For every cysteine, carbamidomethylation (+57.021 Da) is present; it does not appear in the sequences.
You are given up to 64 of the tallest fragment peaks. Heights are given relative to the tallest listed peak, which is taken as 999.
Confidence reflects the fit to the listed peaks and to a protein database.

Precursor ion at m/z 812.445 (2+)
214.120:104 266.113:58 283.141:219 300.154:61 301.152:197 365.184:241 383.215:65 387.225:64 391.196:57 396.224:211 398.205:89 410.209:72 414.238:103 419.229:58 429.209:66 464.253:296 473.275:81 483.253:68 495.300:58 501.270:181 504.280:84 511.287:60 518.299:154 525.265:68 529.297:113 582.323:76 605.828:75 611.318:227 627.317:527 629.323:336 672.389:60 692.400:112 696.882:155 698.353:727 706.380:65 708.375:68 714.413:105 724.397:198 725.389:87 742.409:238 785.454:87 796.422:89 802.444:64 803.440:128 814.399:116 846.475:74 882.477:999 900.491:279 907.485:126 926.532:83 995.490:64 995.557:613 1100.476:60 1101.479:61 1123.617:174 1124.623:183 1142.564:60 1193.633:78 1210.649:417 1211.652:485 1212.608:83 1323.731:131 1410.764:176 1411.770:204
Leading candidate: NVSLSQIALSYVMAK
Assignment confidence: confident, 99%
Modifications: none; Theoretical neutral mass: 1622.8702 Da; Intensity explained: 67%; Bonds covered: 8 of 14; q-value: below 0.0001; Neutral mass: 1622.875 Da; Order not shown by the fragments: N1-V2, A8-L9, Y11-K15
Fragment ions: 611.318 y5; 698.353 y6; 882.477 y8; 995.557 y9; 1123.617 y10; 1210.649 y11; 605.828 y11^2; 1323.731 y12; 1410.764 y13; 214.120 b2; 301.152 b3; 414.238 b4; 501.270 b5; 629.323 b6; 742.409 b7; 926.532 b9; 1193.633 y11-NH3; 696.882 y13-H2O^2; 283.141 b3-H2O; 396.224 b4-H2O; 483.253 b5-H2O; 724.397 b7-H2O; 725.389 b7-NH3; 796.422 b8-NH3; 473.275 a5; 714.413 a7; 803.440 precursor-H2O^2; 387.225 int. VSLS; 1124.623 y10 isotope; 1211.652 y11 isotope; 1411.770 y13 isotope

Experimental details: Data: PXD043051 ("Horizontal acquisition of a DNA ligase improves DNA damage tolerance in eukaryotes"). The sample analysed here came from Adineta vaga. Experimental condition: material: whole animal soluble protein extract. The proteins underwent trypsin digestion. The mass spectrometer used for acquisition was timsTOF Pro.